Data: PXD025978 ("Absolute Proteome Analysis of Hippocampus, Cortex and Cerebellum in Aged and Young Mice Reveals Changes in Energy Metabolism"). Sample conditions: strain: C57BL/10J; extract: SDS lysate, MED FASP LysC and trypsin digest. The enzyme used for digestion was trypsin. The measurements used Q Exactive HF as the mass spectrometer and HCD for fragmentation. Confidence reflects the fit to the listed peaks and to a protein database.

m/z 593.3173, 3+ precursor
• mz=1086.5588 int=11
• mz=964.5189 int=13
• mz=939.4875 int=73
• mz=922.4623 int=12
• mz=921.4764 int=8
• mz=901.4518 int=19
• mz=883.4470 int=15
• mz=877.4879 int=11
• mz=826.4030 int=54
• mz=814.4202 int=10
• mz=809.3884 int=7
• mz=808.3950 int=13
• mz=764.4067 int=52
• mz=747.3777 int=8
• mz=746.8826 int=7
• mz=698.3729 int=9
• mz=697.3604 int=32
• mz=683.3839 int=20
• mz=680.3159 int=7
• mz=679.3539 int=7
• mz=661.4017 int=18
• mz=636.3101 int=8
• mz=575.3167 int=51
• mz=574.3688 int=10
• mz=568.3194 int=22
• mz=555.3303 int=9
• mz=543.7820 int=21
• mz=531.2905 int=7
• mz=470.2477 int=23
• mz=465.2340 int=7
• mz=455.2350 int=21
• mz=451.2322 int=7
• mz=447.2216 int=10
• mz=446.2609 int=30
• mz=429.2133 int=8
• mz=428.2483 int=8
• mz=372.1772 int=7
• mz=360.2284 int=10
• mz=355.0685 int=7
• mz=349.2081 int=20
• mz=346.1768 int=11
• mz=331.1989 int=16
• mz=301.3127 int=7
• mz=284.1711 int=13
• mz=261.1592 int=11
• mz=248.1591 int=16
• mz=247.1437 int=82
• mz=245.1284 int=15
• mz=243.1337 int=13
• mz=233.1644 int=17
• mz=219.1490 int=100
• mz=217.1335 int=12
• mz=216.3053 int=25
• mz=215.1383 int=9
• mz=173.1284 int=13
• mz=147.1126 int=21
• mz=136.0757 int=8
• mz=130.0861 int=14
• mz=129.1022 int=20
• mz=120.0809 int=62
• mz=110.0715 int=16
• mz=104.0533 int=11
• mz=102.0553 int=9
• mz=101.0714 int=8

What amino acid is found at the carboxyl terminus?
The residue is lysine (K).

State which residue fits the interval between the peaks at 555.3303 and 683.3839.
Here the gap is 128.0536, a match for glutamine (Q) with its residue mass of 128.0586.

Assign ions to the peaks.
147.1126 is y1 +K, 574.3688 is y5, 661.4017 is y6 +S, 331.1989 is y6^2+, 764.4067 is y7 +C, 877.4879 is y8 +I, 964.5189 is y9 +S, 555.3303 is b5, 683.3839 is b6 +Q, 814.4202 is b7 +M, 901.4518 is b8 +S, 451.2322 is b8^2+, 129.1022 is y1-H2O, 130.0861 is y1-NH3, 747.3777 is y7-NH3, 883.4470 is b8-H2O, 101.0714 is imm. Q, 104.0533 is imm. M

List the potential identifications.
ADRLVQMSICSSLARK, very high, 99%

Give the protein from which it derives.
3'(2'),5'-bisphosphate nucleotidase 1 (Bpnt1, Q9Z0S1), residues 50 to 65.

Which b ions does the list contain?
b5, b6, b7 and b8.